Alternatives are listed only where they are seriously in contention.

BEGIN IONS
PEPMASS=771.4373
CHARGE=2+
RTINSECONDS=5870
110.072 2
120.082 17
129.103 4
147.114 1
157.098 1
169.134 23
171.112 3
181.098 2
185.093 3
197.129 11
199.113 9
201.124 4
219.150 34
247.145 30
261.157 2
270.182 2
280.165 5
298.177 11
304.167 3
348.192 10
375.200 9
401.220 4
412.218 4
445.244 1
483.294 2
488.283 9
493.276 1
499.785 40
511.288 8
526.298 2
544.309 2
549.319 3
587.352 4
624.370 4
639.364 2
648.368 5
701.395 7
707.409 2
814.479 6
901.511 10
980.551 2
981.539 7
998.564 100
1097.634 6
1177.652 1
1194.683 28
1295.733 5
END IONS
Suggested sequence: FVTPVPSLNVINGGK
Certainty: confident, 99%
Chemical formula: C71H116N18O20 | Calculated mass: 1540.8613 Da | Mass error: -0.8 ppm | Matched intensity: 93% | Precursor neutral mass: 1540.860 Da | Residues whose order the peaks leave open: F1-V2
Annotation: F immonium (120.08) | y1-H2O+ (129.10) | y1+ (147.11) | internal PS-CO (157.10) | internal PV-CO (169.13) | internal PS (185.09) | internal PV (197.13) | internal VT (201.12) | a2+ (219.15) | b2+ (247.15) | y3+ (261.16) | internal VTP-H2O (280.17) | internal VTP (298.18) | b3+ (348.19) | y4+ (375.20) | internal PSLN (412.22) | b4+ (445.24) | y5+ (488.28) | y10++ (499.79) | internal PSLNV (511.29) | b5-H2O+ (526.30) | b5+ (544.31) | y11++ (549.32) | y6+ (587.35) | internal PSLNVI (624.37) | y13-H2O++ (639.36) | y13++ (648.37) | y7+ (701.40) | y8+ (814.48) | y9+ (901.51) | y10-H2O+ (980.55) | y10-NH3+ (981.54) | y10+ (998.56) | y11+ (1097.63) | y12-NH3+ (1177.65) | y12+ (1194.68) | y13+ (1295.73)

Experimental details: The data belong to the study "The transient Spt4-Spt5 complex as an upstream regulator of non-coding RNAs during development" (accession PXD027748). Species sampled: Paramecium tetraurelia. Sample conditions: material: whole-cell extract; time: beginning of sexual cycle (meiosis); medium: WGP medium, then starved; extract: anti-FLAG immunoprecipitate. Digestion enzyme: trypsin. MS used: Q Exactive.